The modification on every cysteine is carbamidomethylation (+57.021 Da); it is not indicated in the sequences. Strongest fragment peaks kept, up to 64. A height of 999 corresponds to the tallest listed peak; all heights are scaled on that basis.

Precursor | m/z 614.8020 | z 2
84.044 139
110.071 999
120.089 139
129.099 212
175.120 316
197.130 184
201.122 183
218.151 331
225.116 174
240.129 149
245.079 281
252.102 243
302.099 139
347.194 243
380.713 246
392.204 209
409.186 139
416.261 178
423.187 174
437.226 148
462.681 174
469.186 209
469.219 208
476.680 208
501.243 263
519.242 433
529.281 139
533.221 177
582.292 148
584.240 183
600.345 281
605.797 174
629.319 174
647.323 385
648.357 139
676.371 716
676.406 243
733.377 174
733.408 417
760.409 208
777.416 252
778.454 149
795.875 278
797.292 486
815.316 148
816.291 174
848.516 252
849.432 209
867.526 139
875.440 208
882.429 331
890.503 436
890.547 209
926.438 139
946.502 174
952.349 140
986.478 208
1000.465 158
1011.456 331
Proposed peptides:
* (-17.03)-QIEDLKGDEAK 0.90
Formula: C52H85N13O21
Calculated mass: 1227.5983 Da
Precursor error: -7.2 ppm
Share of listed intensity explained: 29%
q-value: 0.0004
Protein match: Cingulin-like protein 1 (CGNL1, Q0VF96)
Interpreted peaks:
| m/z | ion |
|---|---|
| 84.04 | a(1) |
| 197.13 | a(2) |
| 201.12 | y(2)-17 |
| 218.15 | y(2) |
| 302.10 | int(GDE) |
| 347.19 | y(3) |
| 380.71 | y(7)^2 |
| 469.19 | b(4) |
| 519.24 | y(5) |
| 605.80 | precursor-18^2 |
| 629.32 | y(6)-18 |
| 647.32 | y(6) |
| 760.41 | y(7) |
| 875.44 | y(8) |
| 882.43 | b(8) |
| 986.48 | y(9)-18 |
| 1011.46 | b(9) |

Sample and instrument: Sample species: Homo sapiens. The enzyme used for digestion was trypsin. Instrument of acquisition: TripleTOF 5600.